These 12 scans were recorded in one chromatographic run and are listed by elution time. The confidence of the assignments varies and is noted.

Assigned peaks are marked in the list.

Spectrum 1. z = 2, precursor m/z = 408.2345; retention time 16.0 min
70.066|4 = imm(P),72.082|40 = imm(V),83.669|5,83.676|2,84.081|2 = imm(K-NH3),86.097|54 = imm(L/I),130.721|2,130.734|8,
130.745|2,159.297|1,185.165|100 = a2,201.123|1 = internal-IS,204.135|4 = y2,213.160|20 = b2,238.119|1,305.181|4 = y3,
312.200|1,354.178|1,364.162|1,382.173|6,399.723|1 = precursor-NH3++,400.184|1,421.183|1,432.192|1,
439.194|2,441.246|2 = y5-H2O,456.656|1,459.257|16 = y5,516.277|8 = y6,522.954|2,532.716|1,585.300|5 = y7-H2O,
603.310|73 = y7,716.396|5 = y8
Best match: VISGPGTGK
Certainty: very high
Not ruled out: none
Calculated monoisotopic mass: 814.4549 Da | Protein: Hematopoietic SH2 domain-containing protein (HSH2D, Q96JZ2) | Protein positions: 241-249 | Order not shown by the fragments: P5-G6, G8-K9

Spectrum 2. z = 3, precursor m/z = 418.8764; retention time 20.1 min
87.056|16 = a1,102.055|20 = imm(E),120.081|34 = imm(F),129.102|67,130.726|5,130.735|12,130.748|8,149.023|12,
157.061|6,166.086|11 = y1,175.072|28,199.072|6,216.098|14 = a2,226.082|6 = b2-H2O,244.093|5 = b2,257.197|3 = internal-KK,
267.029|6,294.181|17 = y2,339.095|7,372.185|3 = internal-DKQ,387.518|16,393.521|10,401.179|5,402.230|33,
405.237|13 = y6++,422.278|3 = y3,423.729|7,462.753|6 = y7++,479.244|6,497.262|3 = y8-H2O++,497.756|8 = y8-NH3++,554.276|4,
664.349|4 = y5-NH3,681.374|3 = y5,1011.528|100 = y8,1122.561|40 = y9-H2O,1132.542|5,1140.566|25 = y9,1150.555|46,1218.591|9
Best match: NESDKQMKKF
Certainty: very high
Not ruled out: none
Calculated monoisotopic mass: 1253.6074 Da | Protein: Protein polybromo-1 (PBRM1, Q86U86) | Protein positions: 1262-1271 | Order not shown by the fragments: Q6-M7

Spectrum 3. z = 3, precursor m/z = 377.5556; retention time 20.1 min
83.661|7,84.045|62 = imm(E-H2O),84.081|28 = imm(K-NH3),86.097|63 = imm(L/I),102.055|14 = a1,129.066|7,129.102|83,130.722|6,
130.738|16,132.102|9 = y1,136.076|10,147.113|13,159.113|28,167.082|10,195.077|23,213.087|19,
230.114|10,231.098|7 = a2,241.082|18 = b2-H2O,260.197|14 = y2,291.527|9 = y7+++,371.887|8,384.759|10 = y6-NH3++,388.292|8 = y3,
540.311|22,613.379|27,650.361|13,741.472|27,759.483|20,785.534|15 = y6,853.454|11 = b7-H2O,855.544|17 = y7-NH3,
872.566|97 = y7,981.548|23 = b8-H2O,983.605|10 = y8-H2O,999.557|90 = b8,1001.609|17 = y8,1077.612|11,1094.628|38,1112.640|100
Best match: EESQRIKKL
Certainty: very high
Not ruled out: none
Calculated monoisotopic mass: 1129.6455 Da | Protein: Large subunit GTPase 1 homolog (LSG1, Q9H089) | Protein positions: 95-103 | Order not shown by the fragments: Q4-I6

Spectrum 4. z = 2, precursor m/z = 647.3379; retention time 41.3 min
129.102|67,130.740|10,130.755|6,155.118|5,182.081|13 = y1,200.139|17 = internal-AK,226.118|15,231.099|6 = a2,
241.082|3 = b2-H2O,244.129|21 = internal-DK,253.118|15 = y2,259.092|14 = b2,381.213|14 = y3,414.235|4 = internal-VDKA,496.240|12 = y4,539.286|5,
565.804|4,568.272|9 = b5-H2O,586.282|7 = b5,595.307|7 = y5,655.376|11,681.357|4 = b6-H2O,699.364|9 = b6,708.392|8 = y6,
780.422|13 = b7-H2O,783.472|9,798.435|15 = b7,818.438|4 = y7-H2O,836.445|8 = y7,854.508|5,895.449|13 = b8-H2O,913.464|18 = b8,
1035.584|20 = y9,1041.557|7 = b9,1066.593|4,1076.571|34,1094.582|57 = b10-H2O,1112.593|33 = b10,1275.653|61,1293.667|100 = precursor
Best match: EEAKQLVDKAY
Certainty: very high
Not ruled out: none
Calculated monoisotopic mass: 1292.6612 Da | Protein: Myeloperoxidase (MPO, P05164) | Protein positions: 67-77 | Order not shown by the fragments: A3-K4

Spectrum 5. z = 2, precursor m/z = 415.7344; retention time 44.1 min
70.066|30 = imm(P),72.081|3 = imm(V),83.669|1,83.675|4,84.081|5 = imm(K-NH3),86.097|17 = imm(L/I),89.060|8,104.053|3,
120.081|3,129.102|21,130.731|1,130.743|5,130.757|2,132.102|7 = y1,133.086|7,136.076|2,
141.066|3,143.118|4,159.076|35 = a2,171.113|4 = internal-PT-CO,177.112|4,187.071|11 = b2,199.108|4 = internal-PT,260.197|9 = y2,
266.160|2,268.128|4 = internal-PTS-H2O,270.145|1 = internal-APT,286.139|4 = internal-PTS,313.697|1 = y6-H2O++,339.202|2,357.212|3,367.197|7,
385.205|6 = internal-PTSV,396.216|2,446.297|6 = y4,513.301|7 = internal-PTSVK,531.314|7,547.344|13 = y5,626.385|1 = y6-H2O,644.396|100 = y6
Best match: DAPTSVKI
Certainty: moderate
Not ruled out: PTSVKIEG (very low)

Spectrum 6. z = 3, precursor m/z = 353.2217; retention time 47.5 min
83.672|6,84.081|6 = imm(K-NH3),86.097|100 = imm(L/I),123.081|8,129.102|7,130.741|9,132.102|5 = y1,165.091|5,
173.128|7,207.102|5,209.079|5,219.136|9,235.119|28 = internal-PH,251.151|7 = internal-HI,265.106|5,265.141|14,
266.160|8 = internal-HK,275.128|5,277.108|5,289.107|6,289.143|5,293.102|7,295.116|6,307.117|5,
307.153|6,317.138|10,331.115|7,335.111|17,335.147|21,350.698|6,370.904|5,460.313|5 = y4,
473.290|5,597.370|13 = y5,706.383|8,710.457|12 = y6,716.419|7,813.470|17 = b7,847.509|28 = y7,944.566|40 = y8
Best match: IPHIHKSLI
Certainty: very high
Not ruled out: none
Calculated monoisotopic mass: 1056.6444 Da | Order not shown by the fragments: K6-S7

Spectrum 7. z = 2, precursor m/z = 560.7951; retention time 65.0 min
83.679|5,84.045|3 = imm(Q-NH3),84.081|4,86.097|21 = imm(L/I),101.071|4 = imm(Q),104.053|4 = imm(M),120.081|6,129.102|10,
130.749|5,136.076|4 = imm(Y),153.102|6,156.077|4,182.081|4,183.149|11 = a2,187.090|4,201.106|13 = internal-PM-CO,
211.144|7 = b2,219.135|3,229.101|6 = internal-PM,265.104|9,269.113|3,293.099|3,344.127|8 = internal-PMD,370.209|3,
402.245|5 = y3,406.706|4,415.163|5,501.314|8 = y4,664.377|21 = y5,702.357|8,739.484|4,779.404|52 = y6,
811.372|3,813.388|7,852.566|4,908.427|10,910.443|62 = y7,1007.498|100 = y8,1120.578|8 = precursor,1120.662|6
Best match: LPMDYVQRV
Certainty: very high
Not ruled out: none
Calculated monoisotopic mass: 1119.5747 Da | Protein: Phenylalanine--tRNA ligase alpha subunit (FARSA, Q9Y285) | Protein positions: 288-296 | Order not shown by the fragments: Q7-V9

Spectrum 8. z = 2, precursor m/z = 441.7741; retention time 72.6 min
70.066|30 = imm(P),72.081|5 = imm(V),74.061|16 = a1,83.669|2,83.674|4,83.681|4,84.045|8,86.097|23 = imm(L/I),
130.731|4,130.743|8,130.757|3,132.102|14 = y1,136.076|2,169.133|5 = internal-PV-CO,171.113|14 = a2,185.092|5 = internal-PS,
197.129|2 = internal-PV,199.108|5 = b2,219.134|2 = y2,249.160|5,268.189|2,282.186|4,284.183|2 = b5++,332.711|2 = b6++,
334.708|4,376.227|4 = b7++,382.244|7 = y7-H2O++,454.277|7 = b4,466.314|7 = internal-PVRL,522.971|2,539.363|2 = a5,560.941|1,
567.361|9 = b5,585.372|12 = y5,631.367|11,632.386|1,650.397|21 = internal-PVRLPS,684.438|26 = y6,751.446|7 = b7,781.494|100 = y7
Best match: TPVRLPSI
Certainty: very high
Not ruled out: none
Calculated monoisotopic mass: 881.5335 Da | Protein: Interferon regulatory factor 1 (IRF1, P10914) | Protein positions: 311-318 | Order not shown by the fragments: none

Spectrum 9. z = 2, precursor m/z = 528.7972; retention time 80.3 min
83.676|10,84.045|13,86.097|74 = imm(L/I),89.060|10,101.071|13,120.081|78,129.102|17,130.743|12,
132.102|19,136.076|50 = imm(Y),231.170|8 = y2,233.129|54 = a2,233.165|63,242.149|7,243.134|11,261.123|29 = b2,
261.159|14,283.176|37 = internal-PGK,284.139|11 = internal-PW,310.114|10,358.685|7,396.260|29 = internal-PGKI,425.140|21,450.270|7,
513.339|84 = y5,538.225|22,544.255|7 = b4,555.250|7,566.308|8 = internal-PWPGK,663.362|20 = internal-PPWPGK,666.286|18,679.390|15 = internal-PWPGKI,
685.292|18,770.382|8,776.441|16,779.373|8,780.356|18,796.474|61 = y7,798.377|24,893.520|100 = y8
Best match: YPPWPGKIV
Certainty: very high
Not ruled out: none
Calculated monoisotopic mass: 1055.5804 Da | Protein: Cytokine-like nuclear factor N-PAC (GLYR1, Q49A26) | Protein positions: 19-27 | Order not shown by the fragments: P3-W4, P5-K7, I8-V9

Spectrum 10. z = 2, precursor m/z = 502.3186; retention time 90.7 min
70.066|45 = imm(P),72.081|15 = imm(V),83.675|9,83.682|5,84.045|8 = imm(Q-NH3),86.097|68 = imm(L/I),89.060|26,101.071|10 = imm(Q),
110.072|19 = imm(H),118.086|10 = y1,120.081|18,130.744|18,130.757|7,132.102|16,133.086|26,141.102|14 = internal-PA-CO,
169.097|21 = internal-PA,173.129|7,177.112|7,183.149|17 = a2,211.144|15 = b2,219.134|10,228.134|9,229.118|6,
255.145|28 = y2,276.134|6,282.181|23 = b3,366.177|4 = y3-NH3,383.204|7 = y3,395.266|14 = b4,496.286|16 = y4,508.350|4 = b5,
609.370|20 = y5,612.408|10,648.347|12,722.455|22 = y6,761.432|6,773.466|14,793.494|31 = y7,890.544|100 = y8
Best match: LPALLLQHV
Certainty: very high
Not ruled out: none
Calculated monoisotopic mass: 1002.6226 Da | Protein: Hepatocyte growth factor (HGF, P14210) | Protein positions: 7-15 | Order not shown by the fragments: none

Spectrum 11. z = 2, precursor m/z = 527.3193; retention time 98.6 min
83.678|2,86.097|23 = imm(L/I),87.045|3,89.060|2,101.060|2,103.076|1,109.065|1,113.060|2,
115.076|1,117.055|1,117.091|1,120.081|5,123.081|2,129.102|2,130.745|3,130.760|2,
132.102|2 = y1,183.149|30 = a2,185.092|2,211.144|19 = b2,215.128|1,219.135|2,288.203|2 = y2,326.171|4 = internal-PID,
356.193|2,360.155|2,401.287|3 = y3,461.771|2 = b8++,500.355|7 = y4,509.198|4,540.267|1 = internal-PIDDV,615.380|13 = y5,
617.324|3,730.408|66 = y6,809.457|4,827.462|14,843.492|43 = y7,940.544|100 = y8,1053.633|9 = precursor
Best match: LPIDDVLRI
Certainty: very high
Not ruled out: none
Calculated monoisotopic mass: 1052.6230 Da | Protein: Protein cereblon (CRBN, Q96SW2) | Protein positions: 288-296 | Order not shown by the fragments: none

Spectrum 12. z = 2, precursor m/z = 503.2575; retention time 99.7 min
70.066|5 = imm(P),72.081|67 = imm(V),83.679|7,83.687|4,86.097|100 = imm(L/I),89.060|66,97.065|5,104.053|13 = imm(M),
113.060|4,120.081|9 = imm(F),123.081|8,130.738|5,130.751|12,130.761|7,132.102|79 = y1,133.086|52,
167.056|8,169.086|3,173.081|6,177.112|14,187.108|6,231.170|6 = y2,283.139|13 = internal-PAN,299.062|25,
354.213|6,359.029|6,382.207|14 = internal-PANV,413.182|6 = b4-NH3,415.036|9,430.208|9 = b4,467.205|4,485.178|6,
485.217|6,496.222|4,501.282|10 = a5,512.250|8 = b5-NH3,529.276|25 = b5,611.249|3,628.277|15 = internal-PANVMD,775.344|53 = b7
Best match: FPANVMDVI
Certainty: very high
Not ruled out: none
Calculated monoisotopic mass: 1004.5001 Da | Protein: Probable ATP-dependent RNA helicase DDX5 (DDX5, P17844) | Protein positions: 101-109 | Order not shown by the fragments: F1-N4, M6-D7

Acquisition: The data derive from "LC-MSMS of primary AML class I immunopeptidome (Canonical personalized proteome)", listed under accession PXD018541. Sample origin: Homo sapiens. The sample: material: leukemic blasts; clinical group: acute myeloid leukemia; extract: MHC class I peptides. Data were acquired on peptides that had not been treated with a protease. Instrument = Q Exactive HF.